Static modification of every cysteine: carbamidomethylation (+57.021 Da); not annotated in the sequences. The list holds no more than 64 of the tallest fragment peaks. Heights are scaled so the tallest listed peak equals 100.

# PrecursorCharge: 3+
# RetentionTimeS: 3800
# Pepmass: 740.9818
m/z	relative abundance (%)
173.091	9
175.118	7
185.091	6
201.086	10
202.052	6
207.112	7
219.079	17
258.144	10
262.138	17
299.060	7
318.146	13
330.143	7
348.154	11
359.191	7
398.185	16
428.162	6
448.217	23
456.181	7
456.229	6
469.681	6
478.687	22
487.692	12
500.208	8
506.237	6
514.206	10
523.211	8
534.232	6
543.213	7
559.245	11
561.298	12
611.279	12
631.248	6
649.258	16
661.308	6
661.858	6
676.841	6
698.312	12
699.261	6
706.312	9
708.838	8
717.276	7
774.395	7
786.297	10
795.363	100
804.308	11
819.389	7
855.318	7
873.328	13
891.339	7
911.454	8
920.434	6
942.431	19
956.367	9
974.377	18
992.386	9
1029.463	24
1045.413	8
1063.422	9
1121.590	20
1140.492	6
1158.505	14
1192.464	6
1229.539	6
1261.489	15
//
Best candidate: SGSSHSSSSSTAESFPSYWDK
How sure: almost certain, 99%
Other candidates: -
Modified residues: none
Molecular formula: C94H133N25O38
Backbone bonds with an ion: 14 of 20
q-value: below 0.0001
Observed mass: 2219.924 Da
Stretches of unproven order: S1-H5, D20-K21
Marked peaks:
  262.138 y2
  448.217 y3
  611.279 y4
  698.312 y5
  795.363 y6
  398.185 y6^2
  942.431 y7
  1029.463 y8
  1158.505 y9
  1229.539 y10
  456.181 b5
  543.213 b6
  717.276 b8
  804.308 b9
  891.339 b10
  992.386 b11
  1063.422 b12
  1192.464 b13
  1140.492 y9-18
  699.261 b8-18
  786.297 b9-18
  873.328 b10-18
  974.377 b11-18
  487.692 b11-18^2
  1045.413 b12-18
  523.211 b12-18^2
  1261.489 b14-18
  631.248 b14-18^2
  173.091 int TA
  185.091 int PS
  201.086 int AE
  330.143 int PSY-18
  348.154 int PSY
  534.232 int PSYW
  649.258 int PSYWD

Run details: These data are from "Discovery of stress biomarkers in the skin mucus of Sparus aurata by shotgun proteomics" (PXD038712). The sample is from Sparus aurata. Recorded for this sample: material: skin mucus; treatment: hypoxia. Digested with trypsin. Instrument = Q Exactive.